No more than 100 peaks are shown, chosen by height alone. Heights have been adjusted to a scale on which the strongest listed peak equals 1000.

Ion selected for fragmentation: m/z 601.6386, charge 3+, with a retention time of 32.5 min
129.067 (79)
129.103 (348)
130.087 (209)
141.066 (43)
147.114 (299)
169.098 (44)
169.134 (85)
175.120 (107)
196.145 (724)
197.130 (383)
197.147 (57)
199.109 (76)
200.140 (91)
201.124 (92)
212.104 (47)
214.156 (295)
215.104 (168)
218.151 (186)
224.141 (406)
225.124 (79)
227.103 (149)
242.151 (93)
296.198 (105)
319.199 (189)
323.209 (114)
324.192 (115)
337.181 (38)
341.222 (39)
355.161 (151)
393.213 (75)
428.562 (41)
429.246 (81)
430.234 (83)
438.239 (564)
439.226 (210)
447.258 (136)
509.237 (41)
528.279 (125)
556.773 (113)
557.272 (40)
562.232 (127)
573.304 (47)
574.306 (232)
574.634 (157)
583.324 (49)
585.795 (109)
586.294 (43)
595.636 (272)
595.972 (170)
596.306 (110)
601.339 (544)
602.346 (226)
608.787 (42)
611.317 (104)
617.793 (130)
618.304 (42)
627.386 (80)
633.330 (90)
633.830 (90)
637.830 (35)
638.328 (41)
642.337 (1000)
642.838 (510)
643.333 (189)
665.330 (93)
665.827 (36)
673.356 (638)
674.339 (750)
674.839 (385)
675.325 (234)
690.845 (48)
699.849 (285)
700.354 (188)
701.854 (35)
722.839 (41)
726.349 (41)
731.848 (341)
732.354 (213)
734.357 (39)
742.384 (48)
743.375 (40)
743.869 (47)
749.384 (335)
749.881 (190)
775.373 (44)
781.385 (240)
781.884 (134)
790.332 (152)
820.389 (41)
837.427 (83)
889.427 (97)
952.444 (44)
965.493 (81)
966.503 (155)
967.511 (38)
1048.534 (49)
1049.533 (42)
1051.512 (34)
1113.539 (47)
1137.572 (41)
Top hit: QLVDIREEM(ox)PEQTAK
Confidence: secure
Error: +3.3 ppm
Bonds covered: 10 of 14
Source protein: Intraflagellar transport protein 81 homolog (IFT81, Q8WYA0)
Position in protein: 49-63
Protein's organism: Homo sapiens
Precursor neutral mass: 1801.894 Da
Assignments:
y11-CH4SO(2+)	642.34
y11(2+)	674.34
y6	673.36
b4-H2O	438.24
y11-CH4SO(2+)+i	642.84
b2-H2O	224.14
y11(2+)+i	674.84
y1-H2O	129.10
y12(2+)	731.85
y13-CH4SO(2+)	749.38
y1	147.11
a2	214.16
y12-CH4SO(2+)	699.85
prec-H2O(3+)	595.64
y13(2+)	781.39
y12(2+)+i	732.35
b4-NH3	439.23
y1-NH3	130.09
y13-CH4SO(2+)+i	749.88
y11-CH4SO(2+)+2i	643.33
y3	319.20
y12-CH4SO(2+)+i	700.35
y2	218.15
prec-H2O(3+)+i	595.97
int VD	215.10
b8-NH3	966.50
int PEQ	355.16
int PE	227.10
y4	447.26
y13(2+)+i	781.88
y10(2+)	617.79
int REEM(ox)	562.23
int IREE	528.28
b3-NH3	324.19
b3-H2O	323.21
b9-H2O(2+)	556.77
prec-H2O(3+)+2i	596.31
y10-CH4SO(2+)	585.80
b2	242.15
y11-H2O(2+)	665.33
y2-NH3	201.12
y2-H2O	200.14
y4-NH3	430.23
y4-H2O	429.25
b2-NH3	225.12
int PE-CO	199.11
b9-NH3	1113.54
y10-CH4SO(2+)+i	586.29
y10-H2O(2+)	608.79
y7	820.39
y12-H2O(2+)	722.84
b9-H2O(2+)+i	557.27
b3	341.22
b8-NH3+i	967.51
y6(2+)	337.18
y11-H2O(2+)+i	665.83

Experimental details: Organism: Homo sapiens. Proteins were subjected to digestion with trypsin. Spectra were acquired by HCD fragmentation.